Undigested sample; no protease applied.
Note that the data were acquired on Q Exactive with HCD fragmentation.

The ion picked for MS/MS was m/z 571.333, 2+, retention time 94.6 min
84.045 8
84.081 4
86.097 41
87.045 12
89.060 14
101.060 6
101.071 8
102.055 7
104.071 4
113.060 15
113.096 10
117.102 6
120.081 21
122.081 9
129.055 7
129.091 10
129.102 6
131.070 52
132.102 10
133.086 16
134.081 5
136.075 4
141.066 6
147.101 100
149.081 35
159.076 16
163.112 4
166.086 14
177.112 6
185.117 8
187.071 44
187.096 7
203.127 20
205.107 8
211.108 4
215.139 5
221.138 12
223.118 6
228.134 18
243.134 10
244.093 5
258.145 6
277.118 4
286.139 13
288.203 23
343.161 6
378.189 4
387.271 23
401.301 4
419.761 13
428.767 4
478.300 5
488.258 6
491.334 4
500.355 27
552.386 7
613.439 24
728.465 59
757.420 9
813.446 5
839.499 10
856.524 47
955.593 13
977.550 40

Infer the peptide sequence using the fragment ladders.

The precursor is at m/z 571.333, its charge is 2+, and its neutral mass is 1140.651 Da.

The y ladder begins at 19.018 (water plus a proton) and is read from the C-terminus:
y1 132.102: +113.084 = L/I
y2 288.203: +156.101 = R
y3 387.271: +99.068 = V
y4 500.355: +113.084 = L/I
y5 613.439: +113.084 = L/I
y6 728.465: +115.026 = D
y7 856.524: +128.059 = Q
y8 955.593: +99.069 = V
Gap from the last y ion to MH+: 186.07 = a gap that fits W, or A + D, or E + G (order open)

Stepping through the b ions from the N-terminus, beginning from a proton (1.007):
b? 187.071: +186.064 = a gap that fits W, or A + D, or E + G (order open)
b? 286.139: +99.068 = V

From these steps alone: [186.064 Da]VQDLLVRL. Each L may be isoleucine.

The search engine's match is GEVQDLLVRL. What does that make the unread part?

186.064 Da is GE, whose residues add up to 186.064.
The whole peptide comes to 1140.650 Da, against 1140.651 measured.

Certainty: firm
Ion assignments: y1 +L = 132.102 | y2 +R = 288.203 | y3 +V = 387.271 | y4 +L = 500.355 | y5 +L = 613.439 | y6 +D = 728.465 | y7 +Q = 856.524 | y7++ = 428.767 | y8 +V = 955.593 | y8++ = 478.300 | b2 +GE = 187.071 | b3 +V = 286.139 | y7-NH3 = 839.499 | y7-H2O++ = 419.761 | a2 = 159.076 | a3 = 258.145 | int VQD = 343.161 | imm. E-H2O = 84.045 | imm. L/I = 86.097 | imm. Q = 101.071 | imm. E = 102.055